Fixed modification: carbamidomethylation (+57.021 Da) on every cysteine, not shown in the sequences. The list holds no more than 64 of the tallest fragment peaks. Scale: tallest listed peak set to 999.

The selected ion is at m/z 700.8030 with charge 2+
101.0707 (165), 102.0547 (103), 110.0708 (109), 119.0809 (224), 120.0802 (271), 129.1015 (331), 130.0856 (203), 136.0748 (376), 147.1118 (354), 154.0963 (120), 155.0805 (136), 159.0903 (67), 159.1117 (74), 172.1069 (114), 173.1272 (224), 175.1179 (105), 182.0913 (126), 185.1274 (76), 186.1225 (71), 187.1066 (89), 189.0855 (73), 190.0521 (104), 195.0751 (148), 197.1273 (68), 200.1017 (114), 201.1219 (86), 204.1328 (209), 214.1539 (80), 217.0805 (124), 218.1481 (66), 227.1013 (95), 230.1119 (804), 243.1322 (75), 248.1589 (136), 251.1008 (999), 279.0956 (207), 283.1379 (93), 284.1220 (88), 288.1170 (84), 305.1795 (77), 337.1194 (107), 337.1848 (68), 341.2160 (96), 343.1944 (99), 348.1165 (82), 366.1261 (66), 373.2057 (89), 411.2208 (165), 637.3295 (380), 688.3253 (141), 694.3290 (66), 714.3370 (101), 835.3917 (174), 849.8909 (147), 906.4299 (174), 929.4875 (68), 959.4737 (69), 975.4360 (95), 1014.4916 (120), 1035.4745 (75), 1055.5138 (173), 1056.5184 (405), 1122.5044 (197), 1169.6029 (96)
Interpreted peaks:
102.0547	imm. E
120.0802	imm. F
129.1015	y1-H2O
130.0856	y1-NH3
136.0748	imm. Y
147.1118	y1
248.1589	y2
251.1008	a2
279.0956	b2
288.1170	int SEA
348.1165	b3-H2O
366.1261	b3
411.2208	y3
688.3253	y5
835.3917	y6
906.4299	y7
1035.4745	y8
1122.5044	y9
Match: DYSEAFNYYTK (prob. 0.99)
PTMs: none
Formula: C65H85N13O22
Precursor mass error: -1.3 ppm
Backbone bonds with an ion: 8 of 10
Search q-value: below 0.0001
Source protein: DnaJ homolog subfamily C member 7 (LOC115571291, A0A671Y4G8)
Taxon: Sparus aurata

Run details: The specimen is from Sparus aurata. Experimental condition: material: skin mucus; treatment: repeated net-handling. Proteins were digested with trypsin. The measurements were made on Q Exactive.